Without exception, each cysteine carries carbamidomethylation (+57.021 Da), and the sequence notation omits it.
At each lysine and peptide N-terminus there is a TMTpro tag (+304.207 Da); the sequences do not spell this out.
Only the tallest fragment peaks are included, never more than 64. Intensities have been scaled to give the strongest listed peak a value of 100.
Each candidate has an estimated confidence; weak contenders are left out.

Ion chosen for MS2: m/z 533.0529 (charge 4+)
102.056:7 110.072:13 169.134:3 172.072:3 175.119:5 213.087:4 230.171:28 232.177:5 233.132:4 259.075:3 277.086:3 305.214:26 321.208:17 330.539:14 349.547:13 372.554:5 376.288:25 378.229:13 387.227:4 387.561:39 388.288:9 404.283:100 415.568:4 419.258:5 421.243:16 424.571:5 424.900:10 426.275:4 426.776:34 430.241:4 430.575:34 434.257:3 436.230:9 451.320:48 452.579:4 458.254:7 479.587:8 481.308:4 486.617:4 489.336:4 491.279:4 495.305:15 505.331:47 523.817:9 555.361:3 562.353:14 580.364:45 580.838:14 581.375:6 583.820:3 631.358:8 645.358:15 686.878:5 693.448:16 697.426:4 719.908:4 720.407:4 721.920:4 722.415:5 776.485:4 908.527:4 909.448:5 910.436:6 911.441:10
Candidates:
1) KDHGNEM[+15.9949]IEK, 99%
Formula: C73[13C]21H156N18[15N]6O28S
Matched intensity: 47%
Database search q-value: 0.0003
Observed mass: 2128.182 Da
Order not shown by the fragments: K1-D2
Fragment annotation: 451.320 (y1), 580.364 (y2), 387.561 (b5 3+), 430.575 (b6 3+), 426.776 (b2 2+), 305.214 (cleaved tag), 693.448 (y3), 495.305 (b3 2+), 645.358 (b6 2+), 562.353 (y2-H2O), 580.838 (b5 2+), 330.539 (b3 3+), 110.072 (Imm-H), 349.547 (b4 3+), 523.817 (b4 2+), 479.587 (b7 3+), 102.056 (Imm-E), 776.485 (y4-CH4SO), 277.086 (int(EM[+15.9949])), 172.072 (int(GN)), 259.075 (int(EM[+15.9949]-H2O))

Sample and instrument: This one is from Arabidopsis thaliana. Recorded for this sample: material: seedlings; medium: MS solid medium. Proteolytic enzyme: trypsin. The instrument in this experiment was Q Exactive HF; ions were fragmented by HCD.